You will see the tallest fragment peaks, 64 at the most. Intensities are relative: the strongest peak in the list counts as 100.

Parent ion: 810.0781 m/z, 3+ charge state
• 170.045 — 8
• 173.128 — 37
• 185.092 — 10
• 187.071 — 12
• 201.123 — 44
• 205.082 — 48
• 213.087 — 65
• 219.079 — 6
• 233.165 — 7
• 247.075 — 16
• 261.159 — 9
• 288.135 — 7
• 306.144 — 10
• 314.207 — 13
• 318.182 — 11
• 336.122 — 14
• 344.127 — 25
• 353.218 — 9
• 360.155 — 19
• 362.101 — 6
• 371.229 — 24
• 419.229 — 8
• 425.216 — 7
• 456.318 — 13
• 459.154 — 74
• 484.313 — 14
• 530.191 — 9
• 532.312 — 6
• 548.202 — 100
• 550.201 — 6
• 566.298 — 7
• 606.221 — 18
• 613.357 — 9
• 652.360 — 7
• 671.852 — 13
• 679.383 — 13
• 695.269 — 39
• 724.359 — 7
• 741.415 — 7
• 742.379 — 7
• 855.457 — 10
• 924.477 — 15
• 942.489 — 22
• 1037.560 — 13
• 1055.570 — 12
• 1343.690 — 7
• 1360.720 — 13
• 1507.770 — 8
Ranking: {"SLLGIEGANSIFTGFLLFPDMDA": "99%"}
PTMs: none; Molecular formula: C112H170N24O34S; Calculated monoisotopic mass: 2427.2032 Da; Mass error: +3.8 ppm; Precursor neutral mass: 2427.212 Da; Cleavage: one end was not made by the enzyme; Order taken from the database: S1-L2, G7-A8, F12-G14, P19-D20, D22-A23
Peak assignments:
• 170.045 — 8 [unassigned]
• 173.128 — 37 [a2+]
• 185.092 — 10 [PD-CO internal]
• 187.071 — 12 [y2-H2O+]
• 201.123 — 44 [b2+]
• 205.082 — 48 [y2+]
• 213.087 — 65 [PD internal]
• 219.079 — 6 [DM-CO internal]
• 233.165 — 7 [IF-CO internal]
• 247.075 — 16 [DM internal]
• 261.159 — 9 [IF internal]
• 288.135 — 7 [FTG-H2O internal]
• 306.144 — 10 [FTG internal]
• 314.207 — 13 [b3+]
• 318.182 — 11 [GFL internal]
• 336.122 — 14 [y3+]
• 344.127 — 25 [PDM internal]
• 353.218 — 9 [b4-H2O+]
• 360.155 — 19 [FPD internal]
• 362.101 — 6 [DMD internal]
• 371.229 — 24 [b4+]
• 419.229 — 8 [IFTG internal]
• 425.216 — 7 [unassigned]
• 456.318 — 13 [a5+]
• 459.154 — 74 [PDMD internal]
• 484.313 — 14 [b5+]
• 530.191 — 9 [y5-H2O+]
• 532.312 — 6 [unassigned]
• 548.202 — 100 [y5+]
• 550.201 — 6 [unassigned]
• 566.298 — 7 [unassigned]
• 606.221 — 18 [unassigned]
• 613.357 — 9 [b6+]
• 652.360 — 7 [b7-H2O+]
• 671.852 — 13 [unassigned]
• 679.383 — 13 [unassigned]
• 695.269 — 39 [y6+]
• 724.359 — 7 [unassigned]
• 741.415 — 7 [b8+]
• 742.379 — 7 [unassigned]
• 855.457 — 10 [b9+]
• 924.477 — 15 [b10-H2O+]
• 942.489 — 22 [b10+]
• 1037.560 — 13 [b11-H2O+]
• 1055.570 — 12 [b11+]
• 1343.690 — 7 [b14-NH3+]
• 1360.720 — 13 [b14+]
• 1507.770 — 8 [b15+]

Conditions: The analysed material came from Mus musculus. Recorded for this sample: material: brain. Enzyme used for proteolysis: trypsin. Instrument | Q Exactive.